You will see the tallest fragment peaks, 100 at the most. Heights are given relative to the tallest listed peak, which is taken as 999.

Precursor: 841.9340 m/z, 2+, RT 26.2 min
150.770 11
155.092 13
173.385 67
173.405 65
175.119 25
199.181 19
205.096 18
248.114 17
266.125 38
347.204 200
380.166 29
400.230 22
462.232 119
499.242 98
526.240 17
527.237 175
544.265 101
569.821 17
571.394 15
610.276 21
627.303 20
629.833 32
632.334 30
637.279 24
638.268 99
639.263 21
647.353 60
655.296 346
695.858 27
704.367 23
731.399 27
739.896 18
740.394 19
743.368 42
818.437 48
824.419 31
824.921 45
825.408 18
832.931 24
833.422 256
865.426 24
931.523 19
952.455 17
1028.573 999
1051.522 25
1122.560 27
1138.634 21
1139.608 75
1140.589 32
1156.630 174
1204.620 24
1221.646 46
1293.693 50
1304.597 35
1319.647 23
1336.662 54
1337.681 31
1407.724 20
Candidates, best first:
1. GFANHQPLSVAVN[+0.9840]ATR 0.99
PTMs: deamidation on N13 | Theoretical neutral mass: 1681.8536 Da | Mass error: -0.1 ppm | Cleavages seen: 13 of 15 | Species: Ferrimicrobium acidiphilum | Residues whose order the peaks leave open: G1-F2, A3-N4
Fragment ions: 175.119 = y1, 205.096 = b2, 266.125 = internal-HQ, 347.204 = y3, 380.166 = internal-NHQ, 462.232 = y4, 499.242 = a5, 527.237 = b5, 544.265 = y5-NH3, 569.821 = y11-H2O++, 627.303 = a6, 632.334 = y6, 637.279 = b6-H2O, 638.268 = b6-NH3, 647.353 = y12++, 655.296 = b6, 695.858 = y13-NH3++, 704.367 = b14++, 731.399 = y7, 739.896 = y14++, 740.394 = y14++ isotope, 818.437 = y8, 832.931 = precursor-H2O++, 833.422 = precursor-NH3++, 865.426 = b8, 931.523 = y9, 952.455 = b9, 1028.573 = y10, 1051.522 = b10, 1122.560 = b11, 1138.634 = y11-H2O, 1139.608 = y11-NH3, 1156.630 = y11, 1204.620 = b12-NH3, 1221.646 = b12, 1293.693 = y12, 1319.647 = b13-NH3, 1336.662 = b13, 1407.724 = b14

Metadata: Biological source: Ferrimicrobium acidiphilum DSM 19497. Conditions of this sample: run type: fraction series; strain: DSM 19497; material: cells; fraction: basic reverse phase fraction 09. Digestion: trypsin. These are HCD spectra acquired on Orbitrap Fusion.